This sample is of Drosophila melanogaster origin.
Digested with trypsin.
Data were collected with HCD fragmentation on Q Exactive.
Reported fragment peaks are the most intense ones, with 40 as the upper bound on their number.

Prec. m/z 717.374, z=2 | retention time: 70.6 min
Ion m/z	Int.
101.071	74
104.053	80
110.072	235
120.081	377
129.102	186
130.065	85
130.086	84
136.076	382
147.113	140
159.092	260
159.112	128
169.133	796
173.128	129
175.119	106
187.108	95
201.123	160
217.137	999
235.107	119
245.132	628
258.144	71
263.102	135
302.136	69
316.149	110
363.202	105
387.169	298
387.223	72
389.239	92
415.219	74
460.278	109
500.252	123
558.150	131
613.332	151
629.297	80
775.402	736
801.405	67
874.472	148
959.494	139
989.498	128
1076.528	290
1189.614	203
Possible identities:
- LMLSDVPSMAIEK, probability 99%
Theoretical neutral mass: 1432.7306 Da
Share of listed intensity explained: 59%
Cleavages seen: 8 of 12
Protein: DNA-directed RNA polymerases I and III subunit RPAC1 (Polr1C, Q9VMX3)
Protein positions: 71-83
Protein's organism: Drosophila melanogaster
Observed mass: 1432.733 Da
Ions assigned: y1 147.113, y3 389.239, y4 460.278, y7 775.402, y8 874.472, y9 989.498, y10 1076.528, y11 1189.614, b2 245.132, y1-H2O 129.102, y1-NH3 130.086, y2-H2O 258.144, a2 217.137, int LS-CO 173.128, int LS 201.123, int SDV 302.136, int LSD 316.149, int PSMA 387.169, int LSDV 415.219, int PSMAI 500.252, int PSMAIE 629.297, Imm-M 104.053